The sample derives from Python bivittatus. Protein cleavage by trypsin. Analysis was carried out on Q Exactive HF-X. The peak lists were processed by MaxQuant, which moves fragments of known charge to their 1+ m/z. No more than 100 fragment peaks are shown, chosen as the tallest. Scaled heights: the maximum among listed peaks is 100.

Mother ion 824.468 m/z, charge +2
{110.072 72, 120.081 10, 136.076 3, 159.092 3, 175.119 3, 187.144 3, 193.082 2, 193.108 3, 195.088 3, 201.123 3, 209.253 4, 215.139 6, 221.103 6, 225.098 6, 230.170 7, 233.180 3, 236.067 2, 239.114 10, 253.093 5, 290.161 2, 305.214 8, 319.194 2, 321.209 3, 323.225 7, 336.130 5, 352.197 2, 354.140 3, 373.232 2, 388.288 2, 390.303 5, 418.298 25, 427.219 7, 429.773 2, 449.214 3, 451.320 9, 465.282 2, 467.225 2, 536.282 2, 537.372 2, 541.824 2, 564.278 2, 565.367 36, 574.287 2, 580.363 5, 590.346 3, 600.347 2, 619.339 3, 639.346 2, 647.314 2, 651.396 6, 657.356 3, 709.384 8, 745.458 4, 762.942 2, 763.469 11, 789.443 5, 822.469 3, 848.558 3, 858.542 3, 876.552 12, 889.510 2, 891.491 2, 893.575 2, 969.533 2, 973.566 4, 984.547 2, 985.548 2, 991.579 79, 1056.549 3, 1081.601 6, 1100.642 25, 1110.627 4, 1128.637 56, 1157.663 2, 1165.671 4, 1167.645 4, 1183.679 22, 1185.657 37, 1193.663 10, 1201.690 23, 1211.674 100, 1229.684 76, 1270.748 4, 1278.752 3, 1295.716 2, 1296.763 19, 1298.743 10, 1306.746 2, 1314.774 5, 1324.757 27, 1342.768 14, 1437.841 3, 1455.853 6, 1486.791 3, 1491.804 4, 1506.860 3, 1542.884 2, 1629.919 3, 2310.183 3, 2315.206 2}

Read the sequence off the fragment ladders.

In neutral form, the 2+ precursor at m/z 824.468 has a mass of 1646.921 Da.

Series: b; read from: N-terminus; start: a proton (1.007):
b1 418.298: +417.291 = L/I with the terminal +304.21
b2 565.367: +147.069 = F
b4 763.469: +198.102 = a gap consistent with P + T
b5 876.552: +113.083 = L/I
b6 991.579: +115.027 = D
b7 1128.637: +137.058 = H
b8 1229.684: +101.047 = T
b9 1342.768: +113.084 = L/I
b10 1455.853: +113.085 = L/I
b11 1542.884: +87.031 = S
Step from the final b ion to the whole peptide (MH+ - H2O): 87.03 = S

These singly charged ions give only part of the sequence: (+304.21)-LF<198.102>LDHTLLSS. L stands for leucine or isoleucine, which have the same mass.

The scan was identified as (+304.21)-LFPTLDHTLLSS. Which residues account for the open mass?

198.102 Da is PT, whose residues add up to 198.100.
Peptide mass: 1646.920 Da (calculated).

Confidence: almost certain
Fragment annotation:
y_2: 193.082
y_6: 657.356
b_1: 418.298
b_2: 565.367
b_4: 763.469
b_5: 876.552
b_6: 991.579
b_7: 1128.637
b_8: 1229.684
b_9: 1342.768
b_10: 1455.853
b_11: 1542.884
y_6-H2O: 639.346
b_4-H2O: 745.458
b_5-H2O: 858.542
b_6-H2O: 973.566
b_7-H2O: 1110.627
b_8-H2O: 1211.674
b_9-H2O: 1324.757
b_10-H2O: 1437.841
b_11-H2O(2+): 762.942
a_1: 390.303
a_2: 537.372
a_5: 848.558
a_7: 1100.642
a_8: 1201.690
a_9: 1314.774
TL-CO internal: 187.144
LS internal: 201.123
TL internal: 215.139
HT-H2O internal: 221.103
DH-CO internal: 225.098
HT internal: 239.114
DH internal: 253.093
DHT-H2O internal: 336.130
HTL internal: 352.197
DHT internal: 354.140
PTLD internal: 427.219
HTLL internal: 465.282
TLDH internal: 467.225
PTLDH internal: 564.278
immonium H: 110.072
immonium F: 120.081
cleaved tag: 305.214